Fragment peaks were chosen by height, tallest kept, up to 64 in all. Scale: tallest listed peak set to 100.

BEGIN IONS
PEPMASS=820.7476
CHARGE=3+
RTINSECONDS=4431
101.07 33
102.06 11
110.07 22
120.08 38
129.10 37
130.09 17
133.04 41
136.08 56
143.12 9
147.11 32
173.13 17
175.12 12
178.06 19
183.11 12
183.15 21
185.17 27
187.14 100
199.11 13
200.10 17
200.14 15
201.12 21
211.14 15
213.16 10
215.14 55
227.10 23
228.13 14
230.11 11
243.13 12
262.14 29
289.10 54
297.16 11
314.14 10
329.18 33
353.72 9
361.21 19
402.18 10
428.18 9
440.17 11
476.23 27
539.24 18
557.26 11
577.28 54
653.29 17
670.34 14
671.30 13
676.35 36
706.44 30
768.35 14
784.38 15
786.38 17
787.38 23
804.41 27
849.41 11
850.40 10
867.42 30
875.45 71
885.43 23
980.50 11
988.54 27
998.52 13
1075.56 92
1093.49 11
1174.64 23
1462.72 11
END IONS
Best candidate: TINPTDGSVIC[Carbamidomethyl]QVSLAQVTDVDK
Conf.: near certain
Lower-ranked matches: none found
Modifications: carbamidomethylation on C11; Calculated mass: 2459.2214 Da; Intensity explained: 72%; Bond coverage: 15 of 22; Protein's organism: Homo sapiens; Neutral mass: 2459.221 Da
Identified fragments:
mz,ion
187.14,a2
1075.56,y10
875.45,y8
215.14,b2
577.28,y5
289.10,int. C[Carbamidomethyl]Q
133.04,C(cam) immonium
129.10,y1-H2O
676.35,y6
101.07,Q immonium
329.18,b3
147.11,y1
867.42,b9-H2O
262.14,y2
185.17,int. VI-CO
988.54,y9
476.23,y4
804.41,y7
1174.64,y11
885.43,b9
787.38,y7-NH3
201.12,int. SL
361.21,y3
130.09,y1-NH3
173.13,int. SL-CO
200.10,int. AQ
200.14,int. IN-CO
768.35,b8-H2O
228.13,int. IN
998.52,b10
199.11,int. PT
183.11,int. SL-H2O
557.26,int. PTDGSV
1462.72,y13
980.50,b10-H2O
213.16,int. VI
402.18,int. IC[Carbamidomethyl]Q
314.14,int. PTD
428.18,int. NPTD

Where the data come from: The sample under study is from Homo sapiens. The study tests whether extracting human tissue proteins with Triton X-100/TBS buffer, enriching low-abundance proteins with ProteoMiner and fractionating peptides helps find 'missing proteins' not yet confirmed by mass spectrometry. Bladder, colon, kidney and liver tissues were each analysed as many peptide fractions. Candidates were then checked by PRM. Tandem mass spectra were obtained by HCD.